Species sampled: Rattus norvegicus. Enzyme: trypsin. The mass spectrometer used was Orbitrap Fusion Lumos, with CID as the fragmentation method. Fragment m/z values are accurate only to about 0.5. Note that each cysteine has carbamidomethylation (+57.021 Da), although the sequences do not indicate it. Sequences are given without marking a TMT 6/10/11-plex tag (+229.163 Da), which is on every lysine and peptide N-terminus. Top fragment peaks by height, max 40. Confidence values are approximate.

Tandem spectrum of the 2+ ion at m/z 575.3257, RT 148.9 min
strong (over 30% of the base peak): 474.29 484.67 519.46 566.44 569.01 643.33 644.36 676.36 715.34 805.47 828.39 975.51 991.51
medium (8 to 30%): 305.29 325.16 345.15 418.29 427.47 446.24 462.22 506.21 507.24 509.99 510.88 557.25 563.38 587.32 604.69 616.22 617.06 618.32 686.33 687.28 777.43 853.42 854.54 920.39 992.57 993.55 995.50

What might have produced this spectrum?
- DELQLFR | 99%

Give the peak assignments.
y4 at 563.38; y5 at 676.36; y6 at 805.47; b1 at 345.15; b2 at 474.29; b3 at 587.32; b4 at 715.34; b5 at 828.39; b6 at 975.51; y3-NH3 at 418.29; a2 at 446.24; p-H2O²⁺ at 566.44

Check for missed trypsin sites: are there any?
No site was missed.

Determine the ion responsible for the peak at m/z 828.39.
For m/z 828.39, the assignment is b5: the first 5 residues (DELQL), charge 1+.

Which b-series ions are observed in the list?
b1, b2, b3, b4, b5 and b6.

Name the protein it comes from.
Transitional endoplasmic reticulum ATPase (Vcp, P46462), residues 47 to 53.